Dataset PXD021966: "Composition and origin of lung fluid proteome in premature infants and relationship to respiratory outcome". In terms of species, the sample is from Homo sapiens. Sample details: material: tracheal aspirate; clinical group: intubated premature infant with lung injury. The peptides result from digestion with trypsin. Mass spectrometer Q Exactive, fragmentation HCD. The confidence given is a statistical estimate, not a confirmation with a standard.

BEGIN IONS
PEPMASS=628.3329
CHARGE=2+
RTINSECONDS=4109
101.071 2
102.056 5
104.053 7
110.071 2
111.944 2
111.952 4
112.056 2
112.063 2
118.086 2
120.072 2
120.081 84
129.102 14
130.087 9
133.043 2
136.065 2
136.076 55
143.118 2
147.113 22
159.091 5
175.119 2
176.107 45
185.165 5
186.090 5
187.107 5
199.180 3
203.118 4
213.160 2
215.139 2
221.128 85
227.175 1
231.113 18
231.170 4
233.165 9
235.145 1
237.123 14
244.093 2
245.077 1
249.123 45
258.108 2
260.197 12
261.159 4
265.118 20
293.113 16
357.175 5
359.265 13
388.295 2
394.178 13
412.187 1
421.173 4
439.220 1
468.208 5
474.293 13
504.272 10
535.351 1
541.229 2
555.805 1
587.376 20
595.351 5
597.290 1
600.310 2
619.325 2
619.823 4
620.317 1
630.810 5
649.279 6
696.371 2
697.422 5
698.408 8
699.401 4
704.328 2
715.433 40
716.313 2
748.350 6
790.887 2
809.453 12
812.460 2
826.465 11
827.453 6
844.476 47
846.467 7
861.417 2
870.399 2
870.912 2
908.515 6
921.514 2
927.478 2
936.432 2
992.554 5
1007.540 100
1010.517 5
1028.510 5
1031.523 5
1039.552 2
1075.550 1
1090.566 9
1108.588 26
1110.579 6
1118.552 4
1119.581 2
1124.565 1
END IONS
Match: FTYEQLDVLK, probability 99%
Modified residues: none
Formula: C59H90N12O18
Theoretical neutral mass: 1254.6496 Da
Mass error: +1.3 ppm
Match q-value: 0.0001
Protein match: Mesothelin (MSLN, Q13421)
Location: 344-353
Protein's organism: Homo sapiens
Neutral mass: 1254.651 Da
Stretches of unproven order: none
Ions assigned:
101.071 → imm Q
102.056 → imm E
120.081 → imm F
129.102 → y1-H2O
130.087 → y1-NH3
136.076 → imm Y
147.113 → y1
185.165 → internal VL-CO
213.160 → internal VL
221.128 → a2
231.113 → b2-H2O
237.123 → internal TY-CO
249.123 → b2
258.108 → internal EQ
260.197 → y2
265.118 → internal TY
293.113 → internal YE
357.175 → internal QLD
359.265 → y3
394.178 → b3-H2O
412.187 → b3
421.173 → internal YEQ
474.293 → y4
504.272 → y8²⁺
541.229 → b4
587.376 → y5
619.325 → parent-H2O²⁺
619.823 → parent-NH3²⁺
697.422 → y6-H2O
698.408 → y6-NH3
715.433 → y6
826.465 → y7-H2O
827.453 → y7-NH3
844.476 → y7
1007.540 → y8
1108.588 → y9